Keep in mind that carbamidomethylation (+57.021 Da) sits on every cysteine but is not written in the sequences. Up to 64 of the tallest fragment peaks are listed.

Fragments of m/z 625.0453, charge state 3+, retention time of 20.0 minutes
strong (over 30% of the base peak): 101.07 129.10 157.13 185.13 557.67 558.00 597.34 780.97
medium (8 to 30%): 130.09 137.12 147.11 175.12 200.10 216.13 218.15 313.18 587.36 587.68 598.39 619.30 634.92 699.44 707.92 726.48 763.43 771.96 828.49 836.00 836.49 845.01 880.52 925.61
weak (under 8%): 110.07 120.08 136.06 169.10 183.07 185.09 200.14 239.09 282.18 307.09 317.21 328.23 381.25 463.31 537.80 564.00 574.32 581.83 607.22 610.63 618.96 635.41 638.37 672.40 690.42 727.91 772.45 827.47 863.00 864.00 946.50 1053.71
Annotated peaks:
  147.11 y1
  218.15 y2
  317.21 y3
  598.39 y6
  726.48 y7
  925.61 y9
  463.31 y9²⁺
  1053.71 y10
  634.92 y12²⁺
  699.44 y13²⁺
  780.97 y14²⁺
  845.01 y15²⁺
  880.52 y16²⁺
  185.13 b2
  313.18 b3
  574.32 b10²⁺
  638.37 b11²⁺
  828.49 b15²⁺
  864.00 b16²⁺
  129.10 y1-H2O
  130.09 y1-NH3
  200.14 y2-H2O
  690.42 y13-H2O²⁺
  771.96 y14-H2O²⁺
  772.45 y14-NH3²⁺
  836.00 y15-H2O²⁺
  836.49 y15-NH3²⁺
  157.13 a2
  169.10 internal PA
  200.10 internal AQ
  216.13 internal SK
  282.18 internal PAL
  328.23 internal KKA
  381.25 internal PALV
  101.07 immonium Q
Peptide matches:
1. LAQYESKKAKKPALVAK (confidence 99%)
Modified residues: none; Chemical formula: C86H149N23O23; Mass error: -3.0 ppm; Bond coverage: 12 of 16; Observed mass: 1872.114 Da

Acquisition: The sample under study is from Homo sapiens. Experimental condition: material: cell lysate; method: SILAC, Q Exactive; silac pair: MCF-10A vs MCF-7. Protein digestion was performed with trypsin. Peptide fragmentation: HCD.